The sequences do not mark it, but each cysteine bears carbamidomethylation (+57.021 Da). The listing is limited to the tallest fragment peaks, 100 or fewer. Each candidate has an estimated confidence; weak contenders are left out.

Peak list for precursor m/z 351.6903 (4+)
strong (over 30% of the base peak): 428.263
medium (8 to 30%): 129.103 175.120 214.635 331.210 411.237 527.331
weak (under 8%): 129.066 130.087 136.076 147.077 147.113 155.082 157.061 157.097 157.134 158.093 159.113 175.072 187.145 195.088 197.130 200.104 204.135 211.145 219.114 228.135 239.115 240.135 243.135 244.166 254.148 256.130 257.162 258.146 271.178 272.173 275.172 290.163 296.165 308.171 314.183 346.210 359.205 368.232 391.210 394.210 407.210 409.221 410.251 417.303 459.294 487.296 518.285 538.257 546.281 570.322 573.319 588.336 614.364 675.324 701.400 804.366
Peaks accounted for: y1 +R (175.120), y2 +P (272.173), y3 +S (359.205), y4 +K (487.296), b2 +HG (195.088), b3 +L (308.171), b4 +T (409.221), b5 +H (546.281), b6 +E (675.324), b7 +E (804.366), y1-NH3 (158.093), b3-H2O (290.163), b4-H2O (391.210), a5 (518.285)
Peptide: HGLTHEELKSPR - confident
Molecular formula: C60H98N20O19
Precursor mass error: +0.3 ppm
Cleavages seen: 10 of 11
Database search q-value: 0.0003
From protein: Thyroid hormone receptor-associated protein 3 (Thrap3, Q569Z6)
Protein positions: 686-697
Taxon: Mus musculus
Observed mass: 1402.732 Da
Order not shown by the fragments: H1-G2

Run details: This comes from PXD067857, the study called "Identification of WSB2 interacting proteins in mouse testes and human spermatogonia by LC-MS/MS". Species listed for the study: Homo sapiens and Mus musculus. The sample: material: testis lysate; treatment: anti-WSB2 pull-down. Digestion enzyme: trypsin. Instrument for these spectra: Orbitrap Fusion Lumos. Fragments with a clear isotope pattern were recalculated as singly charged ions.